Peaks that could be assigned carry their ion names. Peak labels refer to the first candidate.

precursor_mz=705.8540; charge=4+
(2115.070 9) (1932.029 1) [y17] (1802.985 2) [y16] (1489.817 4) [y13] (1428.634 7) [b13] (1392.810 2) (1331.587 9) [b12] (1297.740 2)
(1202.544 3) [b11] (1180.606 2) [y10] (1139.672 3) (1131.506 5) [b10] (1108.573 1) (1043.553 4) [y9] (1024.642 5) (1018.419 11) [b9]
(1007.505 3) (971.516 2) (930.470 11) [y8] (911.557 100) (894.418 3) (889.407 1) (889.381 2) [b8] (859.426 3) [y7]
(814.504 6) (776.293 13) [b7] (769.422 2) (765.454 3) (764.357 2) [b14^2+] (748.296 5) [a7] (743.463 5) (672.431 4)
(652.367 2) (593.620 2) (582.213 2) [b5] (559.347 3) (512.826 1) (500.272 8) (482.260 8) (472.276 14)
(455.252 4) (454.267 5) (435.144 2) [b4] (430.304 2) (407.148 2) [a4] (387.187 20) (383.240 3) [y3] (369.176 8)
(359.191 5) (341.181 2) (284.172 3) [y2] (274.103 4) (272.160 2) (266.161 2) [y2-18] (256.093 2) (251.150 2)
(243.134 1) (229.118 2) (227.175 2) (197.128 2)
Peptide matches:
1. C(+39.99)PGHFGHIELAEPVLHIAFVDDVHK: favoured, 70%
Observed mass: 2819.387 Da

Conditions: The sample was prepared from Nitrososphaera viennensis EN76. Recorded for this sample: strain: EN76; material: cells; treatment: copper limitation (TETA chelator); time: 13 days; extract: TRIzol protein extract. The peptides result from digestion with trypsin. The peptides were measured on Q Exactive Plus. Fragments with a clear isotope pattern were recalculated as singly charged ions.